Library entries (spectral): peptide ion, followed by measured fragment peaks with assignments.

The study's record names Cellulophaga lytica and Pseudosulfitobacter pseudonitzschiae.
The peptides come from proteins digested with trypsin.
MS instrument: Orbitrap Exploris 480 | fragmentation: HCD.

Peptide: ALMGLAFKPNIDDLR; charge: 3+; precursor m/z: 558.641
-----
- mz:104.053 int:21 immonium M
- mz:120.081 int:7 immonium F
- mz:129.102 int:40
- mz:143.118 int:3 internal-GL-CO
- mz:157.134 int:46 a2
- mz:161.075 int:2 internal-MG-CO
- mz:169.134 int:2
- mz:171.112 int:6 internal-GL
- mz:175.120 int:5 y1
- mz:185.093 int:3
- mz:185.128 int:24 b2
- mz:189.070 int:7 internal-MG
- mz:191.119 int:2 internal-AF-CO
- mz:213.087 int:7
- mz:217.138 int:3
- mz:219.114 int:2 internal-AF
- mz:242.150 int:14 internal-GLA
- mz:260.106 int:2
- mz:271.148 int:3
- mz:276.171 int:15 internal-FK
- mz:288.163 int:2
- mz:288.203 int:40 y2
- mz:302.153 int:11 internal-LMG
- mz:326.171 int:4
- mz:330.147 int:2
- mz:345.197 int:3 a4
- mz:361.223 int:4
- mz:373.190 int:11 b4
- mz:389.218 int:3 internal-GLAF
- mz:403.231 int:6 y3
- mz:421.721 int:5 y7(2+)
- mz:469.258 int:2
- mz:475.237 int:2
- mz:477.261 int:2 y8-NH3(2+)
- mz:485.769 int:11 y8(2+)
- mz:487.301 int:2
- mz:492.264 int:3
- mz:518.262 int:2 y4
- mz:520.261 int:3
- mz:555.243 int:3 internal-PNIDD
- mz:569.317 int:4
- mz:594.821 int:14 y10(2+)
- mz:618.854 int:6
- mz:626.353 int:2
- mz:651.364 int:9 y11(2+)
- mz:675.396 int:8
- mz:679.876 int:43 y12(2+)
- mz:683.327 int:2
- mz:731.939 int:3
- mz:745.395 int:29
- mz:789.450 int:7
- mz:825.418 int:2 y7-NH3
- mz:842.438 int:100 y7
- mz:901.442 int:3
- mz:937.503 int:5
- mz:970.534 int:14 y8
- mz:1071.525 int:4
- mz:1072.550 int:2
- mz:1117.602 int:9 y9
- mz:1137.636 int:4
- mz:1188.650 int:5 y10
- mz:1189.636 int:2
- mz:1202.589 int:3
- mz:1236.706 int:2
-----
Assignment confidence: very high